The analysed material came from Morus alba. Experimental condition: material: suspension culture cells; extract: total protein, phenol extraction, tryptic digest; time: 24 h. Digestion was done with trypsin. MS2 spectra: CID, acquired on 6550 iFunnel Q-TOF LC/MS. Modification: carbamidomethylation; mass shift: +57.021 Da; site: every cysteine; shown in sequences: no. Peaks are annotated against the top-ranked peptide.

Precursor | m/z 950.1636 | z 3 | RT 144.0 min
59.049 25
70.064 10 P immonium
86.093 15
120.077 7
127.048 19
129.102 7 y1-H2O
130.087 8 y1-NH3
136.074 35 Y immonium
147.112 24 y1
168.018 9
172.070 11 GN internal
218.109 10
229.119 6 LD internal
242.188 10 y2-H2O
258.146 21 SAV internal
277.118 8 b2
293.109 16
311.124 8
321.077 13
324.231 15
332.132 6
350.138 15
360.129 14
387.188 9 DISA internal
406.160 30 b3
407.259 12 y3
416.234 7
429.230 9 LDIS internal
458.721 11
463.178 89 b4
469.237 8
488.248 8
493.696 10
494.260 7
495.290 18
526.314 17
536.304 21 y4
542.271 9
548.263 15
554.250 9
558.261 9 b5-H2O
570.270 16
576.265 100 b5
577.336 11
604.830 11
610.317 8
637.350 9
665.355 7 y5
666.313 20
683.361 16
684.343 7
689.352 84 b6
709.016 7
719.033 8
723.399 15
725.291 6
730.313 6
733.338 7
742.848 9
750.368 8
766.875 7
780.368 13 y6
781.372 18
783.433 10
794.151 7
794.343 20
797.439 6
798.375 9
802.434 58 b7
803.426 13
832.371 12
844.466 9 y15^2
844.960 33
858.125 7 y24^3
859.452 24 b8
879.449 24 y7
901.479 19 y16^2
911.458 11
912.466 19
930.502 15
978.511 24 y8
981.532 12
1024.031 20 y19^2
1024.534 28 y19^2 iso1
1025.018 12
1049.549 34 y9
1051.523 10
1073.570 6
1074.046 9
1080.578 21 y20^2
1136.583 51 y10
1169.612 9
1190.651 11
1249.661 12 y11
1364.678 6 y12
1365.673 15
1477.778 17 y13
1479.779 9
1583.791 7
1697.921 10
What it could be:
1. [Acetyl]-AYEGILLGMGNPLLDISAVVDEEFLK (prob. 99%)
Modified residues: acetylation on the N-terminus
Monoisotopic mass: 2847.4616 Da
Bond coverage: 21 of 25
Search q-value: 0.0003
Neutral mass: 2847.469 Da
Stretches of unproven order: A1-Y2, M9-G10, P12-L13, F24-L25